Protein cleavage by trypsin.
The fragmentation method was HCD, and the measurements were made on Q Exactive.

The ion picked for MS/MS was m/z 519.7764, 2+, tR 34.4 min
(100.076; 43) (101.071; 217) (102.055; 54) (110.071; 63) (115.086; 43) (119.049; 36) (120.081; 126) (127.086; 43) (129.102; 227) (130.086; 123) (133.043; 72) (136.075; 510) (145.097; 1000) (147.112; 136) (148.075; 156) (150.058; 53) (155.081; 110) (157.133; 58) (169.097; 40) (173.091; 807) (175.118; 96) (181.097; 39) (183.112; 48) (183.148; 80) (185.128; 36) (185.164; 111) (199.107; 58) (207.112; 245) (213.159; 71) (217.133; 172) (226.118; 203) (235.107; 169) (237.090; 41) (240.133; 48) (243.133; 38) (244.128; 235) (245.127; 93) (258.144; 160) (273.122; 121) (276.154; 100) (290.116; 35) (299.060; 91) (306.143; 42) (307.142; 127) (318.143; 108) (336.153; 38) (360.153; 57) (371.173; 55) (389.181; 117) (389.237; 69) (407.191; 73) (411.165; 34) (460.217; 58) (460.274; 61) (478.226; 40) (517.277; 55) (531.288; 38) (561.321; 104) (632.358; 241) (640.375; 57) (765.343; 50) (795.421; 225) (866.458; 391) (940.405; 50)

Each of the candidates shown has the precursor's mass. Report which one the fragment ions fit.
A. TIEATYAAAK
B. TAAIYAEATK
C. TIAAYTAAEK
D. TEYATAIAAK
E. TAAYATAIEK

Answer: E

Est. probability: 99%
Fragment assignments: a2 145.097; b2 173.091; imm Y 136.075; y8 866.458; AY-CO internal 207.112; y6 632.358; b3 244.128; y1-H2O 129.102; y7 795.421; b3-H2O 226.118; AY internal 235.107; y2-H2O 258.144; y1 147.112; y1-NH3 130.086; b4-H2O 389.181; b2-H2O 155.081; YAT-H2O internal 318.143; y5 561.321; y2 276.154; b4 407.191; y3 389.237; y4 460.274; b5-H2O 460.217; AI-CO internal 157.133; imm E 102.055; AAY internal 306.143; b5 478.226; YAT internal 336.153; IE internal 243.133; AI internal 185.128